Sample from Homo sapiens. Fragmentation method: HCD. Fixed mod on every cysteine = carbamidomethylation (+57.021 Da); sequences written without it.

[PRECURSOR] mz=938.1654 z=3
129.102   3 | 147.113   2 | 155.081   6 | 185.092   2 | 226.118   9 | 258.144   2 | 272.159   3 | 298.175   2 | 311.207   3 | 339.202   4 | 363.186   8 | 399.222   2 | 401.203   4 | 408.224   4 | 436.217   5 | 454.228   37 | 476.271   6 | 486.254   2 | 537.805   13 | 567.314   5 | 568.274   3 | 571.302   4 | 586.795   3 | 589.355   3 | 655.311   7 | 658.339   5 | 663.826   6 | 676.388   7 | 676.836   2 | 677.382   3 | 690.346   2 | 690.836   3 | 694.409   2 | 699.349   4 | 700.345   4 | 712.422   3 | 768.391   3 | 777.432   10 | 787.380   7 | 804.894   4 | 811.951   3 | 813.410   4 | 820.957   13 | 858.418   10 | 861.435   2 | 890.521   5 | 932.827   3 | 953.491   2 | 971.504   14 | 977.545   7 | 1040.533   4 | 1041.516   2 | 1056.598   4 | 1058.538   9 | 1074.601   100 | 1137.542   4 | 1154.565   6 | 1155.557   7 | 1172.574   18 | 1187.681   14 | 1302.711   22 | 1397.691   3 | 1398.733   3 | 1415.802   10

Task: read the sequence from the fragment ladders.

Converting the precursor at m/z 938.1654 (3+) to neutral mass gives 2811.474 Da.

From a start of water plus a proton (19.018), the y ions read from the C-terminal end:
y1 147.113: +128.095 = K
y3 363.186: +216.073 = a gap that could be D + T, or E + S
y4 476.271: +113.085 = L/I
y5 589.355: +113.084 = L/I
y6 676.388: +87.033 = S
y7 777.432: +101.044 = T
y8 890.521: +113.089 = L/I
y9 977.545: +87.024 = S
y10 1074.601: +97.056 = P
y11 1187.681: +113.080 = L/I
y12 1302.711: +115.030 = D
y13 1415.802: +113.091 = L/I
What is left from the last y ion to MH+: 1396.68 = a stretch that the mass alone does not identify

b ions read from the N-terminal end; the starting point is a proton (1.007):
b? 272.159: +271.152 = a stretch that the mass alone does not identify
b? 401.203: +129.044 = E
b? 658.339: +257.136 = a gap that could be A + W, or E + K, or R + T
b? 787.380: +129.041 = E
b? 858.418: +71.038 = A
b? 971.504: +113.086 = L/I
b? 1058.538: +87.034 = S
b? 1172.574: +114.036 = N
b? 1397.691: +225.117 = a gap that could be P + Q

Sequence with mass gaps: {271.152}E{257.136}EALSN{225.117}LDLPSLTSLL{216.073}K. Each L may be isoleucine.

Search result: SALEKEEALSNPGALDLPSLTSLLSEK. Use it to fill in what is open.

271.152 = SAL (calculated 271.153)
257.136 = KE (calculated 257.138)
225.117 = PGA (calculated 225.111)
216.073 = SE (calculated 216.075)
The peptide's calculated mass is 2811.475 Da.

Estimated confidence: 99%
Identified fragments:
129.102	y1-H2O
147.113	y1
155.081	int(PG)
185.092	int(PS)
226.118	int(PGA)
258.144	y2-H2O
272.159	b3
298.175	int(LPS)
339.202	int(PGAL)
363.186	y3
399.222	int(PSLT)
401.203	b4
454.228	int(PGALD)
476.271	y4
486.254	b9++
537.805	y10++
567.314	int(PGALDL)
586.795	b11++
589.355	y5
655.311	b13-NH3++
658.339	b6
663.826	b13++
676.388	y6
690.346	b14-H2O++
690.836	b14-NH3++
699.349	b14++
777.432	y7
787.380	b7
804.894	b16-NH3++
811.951	y16-H2O++
813.410	b16++
820.957	y16++
858.418	b8
861.435	b17-NH3++
890.521	y8
953.491	b9-H2O
971.504	b9
977.545	y9
1040.533	b10-H2O
1041.516	b10-NH3
1056.598	y10-H2O
1058.538	b10
1074.601	y10
1154.565	b11-H2O
1155.557	b11-NH3
1172.574	b11
1187.681	y11
1302.711	y12
1397.691	b14
1415.802	y13